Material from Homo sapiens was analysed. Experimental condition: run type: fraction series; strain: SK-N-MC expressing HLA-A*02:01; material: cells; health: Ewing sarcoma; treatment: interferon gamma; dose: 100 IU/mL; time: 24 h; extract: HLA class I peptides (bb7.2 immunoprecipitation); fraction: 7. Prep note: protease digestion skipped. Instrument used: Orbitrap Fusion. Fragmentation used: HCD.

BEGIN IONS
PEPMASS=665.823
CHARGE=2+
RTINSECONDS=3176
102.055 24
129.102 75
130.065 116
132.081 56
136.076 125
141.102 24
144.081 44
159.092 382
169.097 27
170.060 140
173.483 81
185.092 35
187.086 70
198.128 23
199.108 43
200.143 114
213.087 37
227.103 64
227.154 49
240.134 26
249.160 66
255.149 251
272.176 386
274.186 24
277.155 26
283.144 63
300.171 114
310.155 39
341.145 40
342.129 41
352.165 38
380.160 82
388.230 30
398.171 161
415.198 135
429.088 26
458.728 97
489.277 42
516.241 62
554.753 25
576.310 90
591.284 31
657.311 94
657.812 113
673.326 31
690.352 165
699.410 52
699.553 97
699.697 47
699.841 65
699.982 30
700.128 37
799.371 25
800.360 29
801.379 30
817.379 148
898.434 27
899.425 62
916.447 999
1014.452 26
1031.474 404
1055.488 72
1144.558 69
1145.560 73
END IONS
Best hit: WLDPENSTNRV
Confidence: confident, 99%
Modified residues: none | Share of listed intensity explained: 61% | Bond coverage: 8 of 10 | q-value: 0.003 | Protein: Protein ecdysoneless homolog (ECD, O95905) | Species: Homo sapiens | Measured neutral mass: 1329.631 Da
Interpreted peaks: {"274.186": "y2+", "388.230": "y3+", "489.277": "y4+", "576.310": "y5+", "690.352": "y6+", "916.447": "y8+", "458.728": "y8++", "1031.474": "y9+", "516.241": "y9++", "1144.558": "y10+", "300.171": "b2+", "415.198": "b3+", "673.326": "y6-NH3+", "801.379": "y7-H2O+", "898.434": "y8-H2O+", "899.425": "y8-NH3+", "1014.452": "y9-NH3+", "272.176": "a2+", "657.311": "p-NH3++", "185.092": "DP-CO internal", "199.108": "PE-CO internal", "213.087": "DP internal", "227.103": "PE internal", "341.145": "PEN internal", "342.129": "DPE internal", "102.055": "imm(E)", "159.092": "imm(W)", "657.812": "p-NH3++ 13C", "1145.560": "y10+ 13C"}